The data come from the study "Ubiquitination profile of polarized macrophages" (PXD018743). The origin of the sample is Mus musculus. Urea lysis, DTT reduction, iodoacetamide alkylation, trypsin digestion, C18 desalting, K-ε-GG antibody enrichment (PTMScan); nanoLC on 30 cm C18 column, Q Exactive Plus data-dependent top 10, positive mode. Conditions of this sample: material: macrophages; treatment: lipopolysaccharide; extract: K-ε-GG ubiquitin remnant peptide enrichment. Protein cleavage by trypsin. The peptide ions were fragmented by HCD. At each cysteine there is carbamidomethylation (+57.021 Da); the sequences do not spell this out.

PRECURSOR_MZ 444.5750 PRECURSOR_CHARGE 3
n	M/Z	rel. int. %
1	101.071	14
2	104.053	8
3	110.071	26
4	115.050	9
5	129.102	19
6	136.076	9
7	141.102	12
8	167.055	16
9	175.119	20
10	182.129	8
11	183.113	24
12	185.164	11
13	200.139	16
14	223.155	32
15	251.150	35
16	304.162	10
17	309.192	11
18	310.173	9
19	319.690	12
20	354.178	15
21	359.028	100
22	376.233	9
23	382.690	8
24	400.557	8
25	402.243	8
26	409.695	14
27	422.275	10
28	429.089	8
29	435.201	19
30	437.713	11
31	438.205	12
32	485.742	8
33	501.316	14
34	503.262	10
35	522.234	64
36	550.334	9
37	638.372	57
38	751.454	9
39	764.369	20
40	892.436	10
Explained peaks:
y1 +R	175.119
y2 +E	304.162
y3 +M	435.201
y4 +S	522.234
y5 +K[+114.0429]	764.369
y5^2	382.690
y6 +Q	892.436
y7^2 +L	503.262
y6-H2O^2	437.713
y6-NH3^2	438.205
b3-H2O	309.192
b3-NH3	310.173
b4-H2O	422.275
b5-H2O	550.334
a1	101.071
a2	200.139
imm(M)	104.053
Peptide: QVVLQK[+114.0429]SMER (confidence 0.99)
PTMs: a diglycine remnant of ubiquitin on K6
Molecular formula: C55H98N18O18S
Calculated mass: 1330.7027 Da
Protein match: Phosphatidylinositol 4-phosphate 3-kinase C2 domain-containing subunit alpha (Pik3c2a, Q61194)
Protein's organism: Mus musculus
Neutral mass: 1330.703 Da